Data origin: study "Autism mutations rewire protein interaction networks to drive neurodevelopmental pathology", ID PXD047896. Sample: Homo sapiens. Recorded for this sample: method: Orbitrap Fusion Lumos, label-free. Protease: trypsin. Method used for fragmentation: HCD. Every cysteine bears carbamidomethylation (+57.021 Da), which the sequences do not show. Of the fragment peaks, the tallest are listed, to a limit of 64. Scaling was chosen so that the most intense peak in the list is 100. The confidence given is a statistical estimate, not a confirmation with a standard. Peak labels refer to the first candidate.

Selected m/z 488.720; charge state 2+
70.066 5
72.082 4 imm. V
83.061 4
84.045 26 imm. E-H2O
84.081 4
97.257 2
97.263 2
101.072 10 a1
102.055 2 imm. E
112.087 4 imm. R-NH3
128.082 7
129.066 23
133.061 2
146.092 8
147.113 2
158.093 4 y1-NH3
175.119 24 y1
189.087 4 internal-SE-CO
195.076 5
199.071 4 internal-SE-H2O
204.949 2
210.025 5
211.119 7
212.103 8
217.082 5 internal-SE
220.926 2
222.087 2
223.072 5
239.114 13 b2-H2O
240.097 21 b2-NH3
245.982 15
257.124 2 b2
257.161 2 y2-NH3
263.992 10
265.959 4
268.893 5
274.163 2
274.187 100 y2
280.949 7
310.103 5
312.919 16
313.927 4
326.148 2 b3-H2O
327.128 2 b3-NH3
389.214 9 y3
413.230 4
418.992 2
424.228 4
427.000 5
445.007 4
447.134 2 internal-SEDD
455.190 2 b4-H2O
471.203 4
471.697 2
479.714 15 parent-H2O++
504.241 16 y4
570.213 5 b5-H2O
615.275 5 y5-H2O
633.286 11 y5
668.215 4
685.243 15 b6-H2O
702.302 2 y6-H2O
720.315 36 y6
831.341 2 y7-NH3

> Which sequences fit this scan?
QQSEDDVR
Certainty: almost certain

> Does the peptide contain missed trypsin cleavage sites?
No missed sites.

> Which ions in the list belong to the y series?
y1, y2, y3, y4, y5 and y6.